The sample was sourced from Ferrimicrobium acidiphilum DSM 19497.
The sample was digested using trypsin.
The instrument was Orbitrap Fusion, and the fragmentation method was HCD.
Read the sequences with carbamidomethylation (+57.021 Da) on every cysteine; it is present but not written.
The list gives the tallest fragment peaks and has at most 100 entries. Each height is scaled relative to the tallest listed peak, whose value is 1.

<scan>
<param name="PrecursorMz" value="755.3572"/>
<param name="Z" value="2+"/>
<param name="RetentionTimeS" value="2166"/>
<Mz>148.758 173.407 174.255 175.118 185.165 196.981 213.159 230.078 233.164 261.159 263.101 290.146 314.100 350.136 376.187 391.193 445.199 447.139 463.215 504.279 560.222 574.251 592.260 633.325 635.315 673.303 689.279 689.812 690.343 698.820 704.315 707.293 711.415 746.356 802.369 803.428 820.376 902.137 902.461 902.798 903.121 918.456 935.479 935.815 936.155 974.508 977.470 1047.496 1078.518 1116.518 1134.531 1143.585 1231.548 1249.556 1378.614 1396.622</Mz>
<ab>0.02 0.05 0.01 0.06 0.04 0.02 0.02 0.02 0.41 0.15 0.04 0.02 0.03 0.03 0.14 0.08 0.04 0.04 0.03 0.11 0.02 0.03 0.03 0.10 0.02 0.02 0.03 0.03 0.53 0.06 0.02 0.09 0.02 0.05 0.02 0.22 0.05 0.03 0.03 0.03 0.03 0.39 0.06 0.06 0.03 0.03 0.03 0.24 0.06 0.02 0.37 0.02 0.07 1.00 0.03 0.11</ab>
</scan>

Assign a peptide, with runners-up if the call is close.
LFDSEDLGELTN(deam)R (very strong)

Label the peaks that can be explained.
175.118 y1, 290.146 y2, 391.193 y3, 504.279 y4, 633.325 y5, 690.343 y6, 803.428 y7, 918.456 y8, 1047.496 y9, 1134.531 y10, 1249.556 y11, 1396.622 y12, 698.820 y12(2+), 261.159 b2, 376.187 b3, 463.215 b4, 592.260 b5, 707.293 b6, 820.376 b7, 1116.518 y10-H2O, 1231.548 y11-H2O, 1378.614 y12-H2O, 689.812 y12-H2O(2+), 574.251 b5-H2O, 689.279 b6-H2O, 802.369 b7-H2O, 233.164 a2, 746.356 prec-H2O(2+), 263.101 FD internal, 350.136 FDS internal, 447.139 DSED internal